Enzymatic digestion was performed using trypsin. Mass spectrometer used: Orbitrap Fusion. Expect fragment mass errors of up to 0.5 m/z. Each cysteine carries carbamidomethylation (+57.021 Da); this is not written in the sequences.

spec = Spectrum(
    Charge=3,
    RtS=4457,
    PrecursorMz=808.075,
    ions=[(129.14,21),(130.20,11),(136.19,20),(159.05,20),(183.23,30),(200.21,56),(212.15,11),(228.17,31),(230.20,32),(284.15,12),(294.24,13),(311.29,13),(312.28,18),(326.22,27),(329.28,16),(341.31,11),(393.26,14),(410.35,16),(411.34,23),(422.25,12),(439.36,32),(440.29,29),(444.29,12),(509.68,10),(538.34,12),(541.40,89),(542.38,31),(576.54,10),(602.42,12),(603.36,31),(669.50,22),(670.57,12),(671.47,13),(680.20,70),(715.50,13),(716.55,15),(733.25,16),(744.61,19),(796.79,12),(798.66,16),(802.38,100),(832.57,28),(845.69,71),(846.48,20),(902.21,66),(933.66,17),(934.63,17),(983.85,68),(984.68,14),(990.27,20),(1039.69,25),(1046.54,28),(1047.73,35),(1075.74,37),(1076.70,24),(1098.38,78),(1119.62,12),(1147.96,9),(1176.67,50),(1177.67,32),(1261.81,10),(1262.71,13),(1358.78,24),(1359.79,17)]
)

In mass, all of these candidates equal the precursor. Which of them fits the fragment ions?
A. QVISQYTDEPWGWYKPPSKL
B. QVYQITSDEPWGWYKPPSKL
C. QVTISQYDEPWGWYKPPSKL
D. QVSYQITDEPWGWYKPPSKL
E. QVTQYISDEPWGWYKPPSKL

Best fit: E
Compare the matched b and y ions: 19 for A, 19 for B, 19 for C, 17 for D and 23 for E.

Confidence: 0.99
Assigned peaks: 136.19 [immonium Y], 159.05 [immonium W], 200.21 [a(2)], 228.17 [b(2)], 312.28 [b(3)-NH3], 329.28 [b(3)], 439.36 [b(4)-H2O], 444.29 [y(4)], 538.34 [y(9)++], 541.40 [y(5)], 542.38 [y(5) iso1], 603.36 [b(5)-NH3], 669.50 [y(6)], 670.57 [y(6) iso1], 680.20 [y(11)++], 715.50 [b(6)-H2O], 744.61 [y(12)++], 832.57 [y(7)], 845.69 [y(14)++], 902.21 [y(15)++], 983.85 [y(16)++], 990.27 [b(16)++], 1046.54 [b(9)-H2O], 1047.73 [y(17)++], 1075.74 [y(9)], 1076.70 [y(9) iso1], 1098.38 [y(18)++], 1147.96 [y(19)++], 1261.81 [y(10)], 1358.78 [y(11)], 1359.79 [y(11) iso1]